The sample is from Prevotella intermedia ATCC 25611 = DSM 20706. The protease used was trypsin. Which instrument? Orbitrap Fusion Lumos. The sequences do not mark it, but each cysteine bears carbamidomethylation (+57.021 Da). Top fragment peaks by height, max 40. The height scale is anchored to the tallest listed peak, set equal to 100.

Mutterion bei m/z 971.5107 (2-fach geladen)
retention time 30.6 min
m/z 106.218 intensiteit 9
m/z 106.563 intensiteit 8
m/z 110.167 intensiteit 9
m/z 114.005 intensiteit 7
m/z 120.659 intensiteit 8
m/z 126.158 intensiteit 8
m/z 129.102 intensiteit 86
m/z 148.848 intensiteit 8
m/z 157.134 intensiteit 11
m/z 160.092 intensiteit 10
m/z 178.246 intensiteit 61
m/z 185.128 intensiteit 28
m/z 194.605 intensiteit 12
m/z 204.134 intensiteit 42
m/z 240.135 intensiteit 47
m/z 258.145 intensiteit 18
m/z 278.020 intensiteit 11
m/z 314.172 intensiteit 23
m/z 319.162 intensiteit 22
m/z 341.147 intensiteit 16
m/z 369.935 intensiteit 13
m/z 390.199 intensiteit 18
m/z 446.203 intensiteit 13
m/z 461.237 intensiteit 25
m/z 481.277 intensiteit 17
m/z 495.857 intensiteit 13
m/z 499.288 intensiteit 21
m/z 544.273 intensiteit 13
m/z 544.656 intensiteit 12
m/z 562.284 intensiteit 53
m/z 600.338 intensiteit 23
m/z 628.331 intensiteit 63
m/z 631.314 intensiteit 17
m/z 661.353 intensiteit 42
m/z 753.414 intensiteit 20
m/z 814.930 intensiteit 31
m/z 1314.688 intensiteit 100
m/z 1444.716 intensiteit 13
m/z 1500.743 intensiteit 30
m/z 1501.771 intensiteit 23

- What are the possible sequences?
  LAEKGQ(+0.98)PAGDLTVVTAADGK
How sure: almost certain

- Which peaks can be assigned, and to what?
  y1-H2O at 129.102; a2 at 157.134; b2 at 185.128; y2 at 204.134; int. EK-H2O at 240.135; int. EK at 258.145; b3 at 314.172; y3 at 319.162; int. PAGD at 341.147; y4 at 390.199; y5 at 461.237; b5-H2O at 481.277; b5 at 499.288; y6-H2O at 544.273; y6 at 562.284; a6 at 600.338; b6 at 628.331; y7 at 661.353; y17²⁺ at 814.930; y14 at 1314.688; y16 at 1500.743

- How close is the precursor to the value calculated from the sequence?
  Against the calculated m/z of 971.5100, the error is +0.7 ppm.

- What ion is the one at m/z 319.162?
  The signal at m/z 319.162 is annotated y3: the last 3 residues (DGK), charge 1+.

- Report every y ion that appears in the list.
  y2, y3, y4, y5, y6, y7, y14, y16 and y17.